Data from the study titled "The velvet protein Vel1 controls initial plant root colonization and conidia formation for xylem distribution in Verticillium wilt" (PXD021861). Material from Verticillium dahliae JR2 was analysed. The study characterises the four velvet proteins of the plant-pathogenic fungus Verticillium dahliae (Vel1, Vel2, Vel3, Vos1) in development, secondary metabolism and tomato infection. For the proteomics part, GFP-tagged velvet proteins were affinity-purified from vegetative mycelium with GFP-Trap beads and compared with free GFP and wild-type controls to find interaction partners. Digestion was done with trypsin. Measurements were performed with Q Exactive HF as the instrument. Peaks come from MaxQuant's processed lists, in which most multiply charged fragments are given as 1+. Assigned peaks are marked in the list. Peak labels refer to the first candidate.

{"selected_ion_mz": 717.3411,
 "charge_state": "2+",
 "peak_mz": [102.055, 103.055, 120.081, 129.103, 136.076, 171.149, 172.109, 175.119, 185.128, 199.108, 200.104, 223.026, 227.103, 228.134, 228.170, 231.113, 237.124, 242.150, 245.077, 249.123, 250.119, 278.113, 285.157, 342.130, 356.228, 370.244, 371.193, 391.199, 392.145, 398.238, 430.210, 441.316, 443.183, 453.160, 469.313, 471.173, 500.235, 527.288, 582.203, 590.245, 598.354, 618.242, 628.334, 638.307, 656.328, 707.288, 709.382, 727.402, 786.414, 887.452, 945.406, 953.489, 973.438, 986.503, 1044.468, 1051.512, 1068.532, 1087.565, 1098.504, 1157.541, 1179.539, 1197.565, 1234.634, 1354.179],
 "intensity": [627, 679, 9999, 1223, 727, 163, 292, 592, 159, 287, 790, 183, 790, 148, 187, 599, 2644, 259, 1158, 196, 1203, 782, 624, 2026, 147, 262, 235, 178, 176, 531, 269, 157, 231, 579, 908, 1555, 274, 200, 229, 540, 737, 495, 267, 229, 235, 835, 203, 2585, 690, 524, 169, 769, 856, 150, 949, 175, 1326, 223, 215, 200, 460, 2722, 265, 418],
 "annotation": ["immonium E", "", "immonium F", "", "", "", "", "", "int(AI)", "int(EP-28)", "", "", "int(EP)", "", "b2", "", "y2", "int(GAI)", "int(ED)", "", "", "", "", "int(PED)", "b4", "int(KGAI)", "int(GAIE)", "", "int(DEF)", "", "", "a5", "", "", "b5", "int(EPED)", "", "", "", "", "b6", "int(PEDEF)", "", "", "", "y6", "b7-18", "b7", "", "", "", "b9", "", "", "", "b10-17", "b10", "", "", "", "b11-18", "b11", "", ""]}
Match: VKGAIEEPEDEFA
ID confidence: 99%
Precursor error: -3.2 ppm
Backbone bonds with an ion: 8 of 12
Protein: Alpha-soluble NSF attachment protein (BJF96_g7936, A0A2J8BVI0)
Species: Verticillium dahliae
Neutral mass: 1432.668 Da
Residues the ladder does not order: V1-K2, G3-A4, P8-E9, F12-A13